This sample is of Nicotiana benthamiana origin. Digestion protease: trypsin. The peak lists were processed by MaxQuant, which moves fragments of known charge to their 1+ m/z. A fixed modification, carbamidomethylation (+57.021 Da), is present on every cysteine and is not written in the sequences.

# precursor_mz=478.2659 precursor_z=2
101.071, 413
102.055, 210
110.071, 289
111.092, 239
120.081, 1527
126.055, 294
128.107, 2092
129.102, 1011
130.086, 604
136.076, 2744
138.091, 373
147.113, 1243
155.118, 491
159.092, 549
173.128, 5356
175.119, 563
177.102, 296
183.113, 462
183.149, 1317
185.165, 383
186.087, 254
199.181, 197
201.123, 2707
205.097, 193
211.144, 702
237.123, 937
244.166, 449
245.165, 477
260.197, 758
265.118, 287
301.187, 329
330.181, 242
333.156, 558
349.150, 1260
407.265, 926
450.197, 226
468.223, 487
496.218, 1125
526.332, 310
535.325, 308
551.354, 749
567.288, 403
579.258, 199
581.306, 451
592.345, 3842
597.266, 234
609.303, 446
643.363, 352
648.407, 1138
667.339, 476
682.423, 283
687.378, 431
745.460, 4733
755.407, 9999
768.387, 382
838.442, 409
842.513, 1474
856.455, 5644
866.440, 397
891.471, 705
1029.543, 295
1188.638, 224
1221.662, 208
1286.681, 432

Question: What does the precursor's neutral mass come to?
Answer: (m/z − 1.00728) × 2 = 954.517 Da.

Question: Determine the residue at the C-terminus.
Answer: K, that is, lysine.

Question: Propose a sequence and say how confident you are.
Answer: VTYGQFIK, probability 99%

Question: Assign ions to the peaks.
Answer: imm(Q) 101.071; imm(F) 120.081; y1-H2O 129.102; y1-NH3 130.086; imm(Y) 136.076; y1 147.113; a2 173.128; b2-H2O 183.113; int(GQ) 186.087; b2 201.123; int(TY-CO) 237.123; y2 260.197; int(TY) 265.118; int(GQF) 333.156; int(YGQ) 349.150; y3 407.265; int(TYGQ) 450.197; int(YGQF) 496.218; y4 535.325; y5 592.345; y6 755.407; y7-H2O 838.442; y7 856.455

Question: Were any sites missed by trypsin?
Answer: No, none.

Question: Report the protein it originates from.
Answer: THO complex subunit 2 (LOC104212507, A0A1U7UVN6, Nicotiana sylvestris), residues 1134 to 1141 (shared; other genes: 2).